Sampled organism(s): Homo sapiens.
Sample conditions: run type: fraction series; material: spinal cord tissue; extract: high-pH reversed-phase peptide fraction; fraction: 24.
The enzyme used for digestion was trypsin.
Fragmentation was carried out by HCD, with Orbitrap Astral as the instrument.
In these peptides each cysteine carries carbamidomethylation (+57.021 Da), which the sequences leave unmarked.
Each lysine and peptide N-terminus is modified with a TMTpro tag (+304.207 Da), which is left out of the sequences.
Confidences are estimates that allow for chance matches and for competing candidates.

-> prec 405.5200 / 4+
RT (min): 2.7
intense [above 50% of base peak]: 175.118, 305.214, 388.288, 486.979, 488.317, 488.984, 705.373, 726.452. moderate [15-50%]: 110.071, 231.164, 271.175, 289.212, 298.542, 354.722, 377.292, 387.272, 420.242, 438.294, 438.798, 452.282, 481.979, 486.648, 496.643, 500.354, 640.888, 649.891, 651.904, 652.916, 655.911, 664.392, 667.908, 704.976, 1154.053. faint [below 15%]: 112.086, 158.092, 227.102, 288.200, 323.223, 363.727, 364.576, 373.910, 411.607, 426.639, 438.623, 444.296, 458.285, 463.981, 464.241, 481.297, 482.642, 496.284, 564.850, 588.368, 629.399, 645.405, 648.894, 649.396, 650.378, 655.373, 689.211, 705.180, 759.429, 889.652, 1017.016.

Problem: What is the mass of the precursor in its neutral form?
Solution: 1618.051 Da, which is the difference m/z − 1.00728 multiplied by 4.

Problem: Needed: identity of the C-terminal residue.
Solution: Arginine (R).

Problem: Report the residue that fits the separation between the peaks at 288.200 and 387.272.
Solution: Difference 99.072, in line with valine (V) (residue mass 99.068).

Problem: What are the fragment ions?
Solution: 112.086 = imm. R-17, 158.092 = y1-17, 175.118 = y1, 231.164 = b1^2+, 271.175 = y2-17, 288.200 = y2, 298.542 = b2^3+, 305.214 = cleaved tag, 354.722 = y6-18^2+, 363.727 = y6^2+, 373.910 = b4^3+, 387.272 = y3, 411.607 = b5^3+, 438.798 = b2-17^2+, 500.354 = y4, 629.399 = y5, 726.452 = y6

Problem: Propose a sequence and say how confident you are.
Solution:
1. RKPELVLR, 99%